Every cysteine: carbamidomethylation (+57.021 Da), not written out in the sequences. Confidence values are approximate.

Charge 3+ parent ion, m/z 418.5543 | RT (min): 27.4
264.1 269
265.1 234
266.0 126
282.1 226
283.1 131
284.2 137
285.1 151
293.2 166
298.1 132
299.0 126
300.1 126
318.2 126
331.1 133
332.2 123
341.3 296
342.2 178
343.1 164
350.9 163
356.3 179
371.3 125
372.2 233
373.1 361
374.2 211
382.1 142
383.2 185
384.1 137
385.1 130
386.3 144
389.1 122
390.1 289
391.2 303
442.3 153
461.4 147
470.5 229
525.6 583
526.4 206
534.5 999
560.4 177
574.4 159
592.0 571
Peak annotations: 284.2: y2+, 371.3: y3+, 442.3: y4+, 470.5: y9++, 534.5: y10++, 592.0: y11++
Proposed peptide: ADQEALAIASHK, probability 99%
Elemental formula: C53H88N16O19 | Monoisotopic mass: 1252.6412 Da | Bond coverage: 6 of 11 | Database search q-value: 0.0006 | Source protein: Thiolase protein-like protein (TCDM_04889, V5BK66) | Residues: 201-212

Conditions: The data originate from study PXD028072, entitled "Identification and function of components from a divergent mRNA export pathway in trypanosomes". The origin of the sample is Trypanosoma cruzi Dm28c. Sample conditions: strain: Dm28c; genotype: wild type. Digestion enzyme: trypsin. Analysis was carried out on LTQ Orbitrap XL ETD. Fragment m/z values are accurate only to about 0.5.